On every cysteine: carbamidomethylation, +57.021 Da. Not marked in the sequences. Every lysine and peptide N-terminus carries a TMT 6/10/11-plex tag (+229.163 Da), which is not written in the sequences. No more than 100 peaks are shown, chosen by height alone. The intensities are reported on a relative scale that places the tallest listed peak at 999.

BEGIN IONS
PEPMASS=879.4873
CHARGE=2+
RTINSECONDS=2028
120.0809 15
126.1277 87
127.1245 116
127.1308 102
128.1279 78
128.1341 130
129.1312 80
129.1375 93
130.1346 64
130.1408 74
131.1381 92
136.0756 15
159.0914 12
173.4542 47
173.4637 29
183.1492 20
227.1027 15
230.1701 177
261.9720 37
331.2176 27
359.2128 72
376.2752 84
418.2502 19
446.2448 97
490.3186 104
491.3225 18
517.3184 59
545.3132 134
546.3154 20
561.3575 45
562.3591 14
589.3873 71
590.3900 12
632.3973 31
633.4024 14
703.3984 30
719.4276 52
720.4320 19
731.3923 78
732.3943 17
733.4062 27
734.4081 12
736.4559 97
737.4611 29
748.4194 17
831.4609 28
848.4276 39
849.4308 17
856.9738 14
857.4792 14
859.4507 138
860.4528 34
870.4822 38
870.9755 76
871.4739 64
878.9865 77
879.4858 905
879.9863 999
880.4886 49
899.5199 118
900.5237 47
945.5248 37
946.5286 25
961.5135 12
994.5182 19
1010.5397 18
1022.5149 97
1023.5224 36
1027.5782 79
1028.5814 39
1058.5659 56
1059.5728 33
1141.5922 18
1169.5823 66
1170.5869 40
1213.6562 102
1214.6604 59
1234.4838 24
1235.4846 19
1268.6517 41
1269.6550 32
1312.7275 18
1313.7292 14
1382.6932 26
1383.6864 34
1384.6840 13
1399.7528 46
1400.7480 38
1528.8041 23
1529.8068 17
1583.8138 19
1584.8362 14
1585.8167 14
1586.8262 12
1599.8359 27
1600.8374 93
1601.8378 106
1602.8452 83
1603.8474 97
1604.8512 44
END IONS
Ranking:
1. ESVWQYFVNK - 99%
Modifications: only the fixed ones
Monoisotopic mass: 1756.9554 Da
Explained intensity: 82%
Bond coverage: 9 of 9
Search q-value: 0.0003
Protein: Dynein axonemal heavy chain 10 (DNAH10, Q8IVF4)
Residues: 2913-2922
Protein's organism: Homo sapiens
Order not fixed by the main ion series: none
Marked peaks:
- immonium F, 120.0809
- reporter ion, 126.1277
- reporter ion, 127.1245
- reporter ion, 127.1308
- reporter ion, 128.1279
- reporter ion, 128.1341
- reporter ion, 129.1312
- reporter ion, 129.1375
- reporter ion, 130.1346
- reporter ion, 130.1408
- reporter ion, 131.1381
- immonium Y, 136.0756
- immonium W, 159.0914
- tag ion, 230.1701
- a1, 331.2176
- b1, 359.2128
- y1, 376.2752
- a2, 418.2502
- b2, 446.2448
- y2, 490.3186
- y2 iso1, 491.3225
- a3, 517.3184
- b3, 545.3132
- b3 iso1, 546.3154
- y3, 589.3873
- y3 iso1, 590.3900
- a4, 703.3984
- y4-17, 719.4276
- y4-17 iso1, 720.4320
- b4, 731.3923
- b4 iso1, 732.3943
- y4, 736.4559
- y4 iso1, 737.4611
- a5, 831.4609
- b5, 859.4507
- b5 iso1, 860.4528
- precursor-18^2, 870.4822
- precursor-17^2, 870.9755
- precursor-17^2 iso1, 871.4739
- precursor^2, 879.4858
- precursor^2 iso1, 879.9863
- precursor^2 iso2, 880.4886
- y5, 899.5199
- y5 iso1, 900.5237
- a6, 994.5182
- b6, 1022.5149
- b6 iso1, 1023.5224
- y6, 1027.5782
- y6 iso1, 1028.5814
- a7, 1141.5922
- b7, 1169.5823
- b7 iso1, 1170.5869
- y7, 1213.6562
- y7 iso1, 1214.6604
- b8, 1268.6517
- b8 iso1, 1269.6550
- y8, 1312.7275
- y8 iso1, 1313.7292
- b9, 1382.6932
- b9 iso1, 1383.6864
- b9 iso2, 1384.6840
- y9, 1399.7528
- y9 iso1, 1400.7480

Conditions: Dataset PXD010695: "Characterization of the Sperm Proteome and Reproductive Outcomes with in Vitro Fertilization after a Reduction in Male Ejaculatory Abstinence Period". Source organism: Homo sapiens. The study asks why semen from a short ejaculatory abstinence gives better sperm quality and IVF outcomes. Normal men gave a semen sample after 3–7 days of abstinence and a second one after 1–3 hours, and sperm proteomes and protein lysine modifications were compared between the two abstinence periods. Experimental condition: material: sperm from semen; clinical group: normal. Digestion protease: trypsin. Note that the data were acquired on Orbitrap Fusion with HCD fragmentation.